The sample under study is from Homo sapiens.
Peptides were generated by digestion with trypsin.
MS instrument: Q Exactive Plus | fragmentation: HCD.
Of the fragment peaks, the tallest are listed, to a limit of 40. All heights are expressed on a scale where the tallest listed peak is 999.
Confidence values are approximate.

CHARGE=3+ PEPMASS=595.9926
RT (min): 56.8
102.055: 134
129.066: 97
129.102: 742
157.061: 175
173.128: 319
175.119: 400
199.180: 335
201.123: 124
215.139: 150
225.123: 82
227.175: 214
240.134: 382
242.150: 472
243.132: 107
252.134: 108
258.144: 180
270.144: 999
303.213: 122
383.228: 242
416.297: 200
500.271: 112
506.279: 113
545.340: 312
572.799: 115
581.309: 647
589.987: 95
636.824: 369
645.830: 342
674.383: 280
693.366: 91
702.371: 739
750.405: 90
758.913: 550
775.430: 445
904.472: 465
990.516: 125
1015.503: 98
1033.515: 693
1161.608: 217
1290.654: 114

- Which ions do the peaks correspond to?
  102.055 imm E
129.066 a1
157.061 b1
175.119 y1
199.180 II-CO internal
215.139 LE-CO internal
225.123 LE-H2O internal
227.175 II internal
240.134 EK-H2O internal
242.150 a2
243.132 LE internal
252.134 b2-H2O
258.144 EK internal
270.144 b2
303.213 y2
383.228 b3
416.297 y3
500.271 LEKE internal
506.279 y12+++
545.340 y4
572.799 y9-NH3++
581.309 y9++
589.987 precursor-H2O+++
636.824 y10-H2O++
645.830 y10++
674.383 y5
693.366 y11-H2O++
702.371 y11++
750.405 y12-NH3++
758.913 y12++
775.430 y6
904.472 y7
1015.503 y8-H2O
1033.515 y8
1161.608 y9
1290.654 y10

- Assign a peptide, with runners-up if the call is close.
  [Formyl]-QIILEKEETEELKR
Conf.: 0.90